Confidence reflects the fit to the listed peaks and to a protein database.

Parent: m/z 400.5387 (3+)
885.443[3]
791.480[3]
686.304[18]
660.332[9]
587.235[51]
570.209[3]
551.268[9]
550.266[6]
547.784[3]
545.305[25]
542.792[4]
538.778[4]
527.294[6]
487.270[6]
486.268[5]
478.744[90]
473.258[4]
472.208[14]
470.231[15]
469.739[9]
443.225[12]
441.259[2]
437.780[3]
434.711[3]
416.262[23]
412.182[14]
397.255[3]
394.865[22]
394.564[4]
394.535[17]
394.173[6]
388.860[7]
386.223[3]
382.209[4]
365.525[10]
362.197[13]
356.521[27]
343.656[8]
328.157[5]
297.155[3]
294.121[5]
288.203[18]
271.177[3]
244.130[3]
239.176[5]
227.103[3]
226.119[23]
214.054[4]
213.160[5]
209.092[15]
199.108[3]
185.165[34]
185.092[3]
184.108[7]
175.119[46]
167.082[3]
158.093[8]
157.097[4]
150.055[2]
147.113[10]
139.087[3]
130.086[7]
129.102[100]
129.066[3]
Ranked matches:
1. DKAD[Dehydrated]KDEQIR 0.90
Mods: dehydration on D4
Calculated monoisotopic mass: 1198.5942 Da
Precursor mass error: +0.0 ppm
Bonds covered: 9 of 9
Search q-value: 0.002
Neutral mass: 1198.594 Da
Residues whose order the peaks leave open: none
Assignments: 158.093 = y1-NH3, 175.119 = y1, 226.119 = b2-H2O, 227.103 = b2-NH3, 244.130 = b2, 271.177 = y2-NH3, 288.203 = y2, 297.155 = b3-H2O, 328.157 = b6++, 362.197 = y9+++, 394.173 = b4-H2O, 394.535 = p-H2O+++, 394.865 = p-NH3+++, 412.182 = b4, 416.262 = y3, 434.711 = y7-NH3++, 443.225 = y7++, 469.739 = y8-H2O++, 470.231 = y8-NH3++, 478.744 = y8++, 527.294 = y4-H2O, 542.792 = y9++, 545.305 = y4, 660.332 = y5, 885.443 = y7

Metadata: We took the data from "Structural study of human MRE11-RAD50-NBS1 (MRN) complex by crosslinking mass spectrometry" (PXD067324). This one is from Homo sapiens. Experimental condition: material: purified recombinant MRN complex with ATM and DNA; strain: Expi293F (expression host); treatment: BS3 crosslinking with 80 bp dsDNA, ATP and ATM; extract: in-gel trypsin digest. Proteolytic enzyme: trypsin. Instrument used: Orbitrap Exploris 480. These are deconvoluted peaks, so an ion of higher charge, the precursor included, can appear at its 1+ m/z.